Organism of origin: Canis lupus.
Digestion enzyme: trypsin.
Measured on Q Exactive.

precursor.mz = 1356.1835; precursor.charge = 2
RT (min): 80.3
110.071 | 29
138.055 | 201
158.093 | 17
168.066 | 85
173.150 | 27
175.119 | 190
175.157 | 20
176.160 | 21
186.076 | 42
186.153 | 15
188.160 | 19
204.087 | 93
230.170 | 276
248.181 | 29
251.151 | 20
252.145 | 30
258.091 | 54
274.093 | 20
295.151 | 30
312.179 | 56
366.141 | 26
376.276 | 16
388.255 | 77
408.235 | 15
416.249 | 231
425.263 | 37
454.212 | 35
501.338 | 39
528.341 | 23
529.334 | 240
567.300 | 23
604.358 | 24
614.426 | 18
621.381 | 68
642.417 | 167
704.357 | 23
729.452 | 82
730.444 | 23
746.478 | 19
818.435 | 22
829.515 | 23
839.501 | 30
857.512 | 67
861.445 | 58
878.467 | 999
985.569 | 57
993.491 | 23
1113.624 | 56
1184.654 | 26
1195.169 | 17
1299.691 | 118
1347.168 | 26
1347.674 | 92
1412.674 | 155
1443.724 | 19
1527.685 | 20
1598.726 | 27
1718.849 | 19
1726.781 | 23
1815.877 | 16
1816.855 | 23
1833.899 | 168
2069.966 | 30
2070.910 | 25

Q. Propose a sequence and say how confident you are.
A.
* [+229.1629]-WLLSQQQADGSFQDPC[+57.0215]PVLHR (prob. 99%)

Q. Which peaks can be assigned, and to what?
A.
  878.467 y7
  230.170 whole tag
  529.334 b2
  416.249 b1
  175.119 y1
  1833.899 b14
  642.417 b3
  1412.674 y12
  1299.691 b9
  1347.674 precursor-NH3++
  729.452 b4
  388.255 a1
  621.381 y5
  857.512 b5
  861.445 y7-NH3
  985.569 b6
  1113.624 b7
  312.179 y2
  258.091 int. PC[+57.0215]
  501.338 a2
  425.263 y3
  454.212 int. PC[+57.0215]PV
  295.151 y2-NH3
  839.501 b5-H2O
  2069.966 y18
  110.071 imm. H
  1598.726 y14
  1184.654 b8
  1347.168 precursor-H2O++
  604.358 y5-NH3
  704.357 int. PC[+57.0215]PVLH
  829.515 a5
  1726.781 y15
  1816.855 b14-NH3
  993.491 y8
  1527.685 y13
  251.151 int. LH
  1443.724 b11
  1718.849 b13
  614.426 a3
  158.093 y1-NH3
  1815.877 b14-H2O
  408.235 y3-NH3

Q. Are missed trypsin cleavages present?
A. No missed sites.

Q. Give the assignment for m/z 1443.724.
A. m/z 1443.724 corresponds to b11, i.e. the first 11 residues (WLLSQQQADGS), charge 1+.

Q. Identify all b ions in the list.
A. b1, b2, b3, b4, b5, b6, b7, b8, b9, b11, b13 and b14.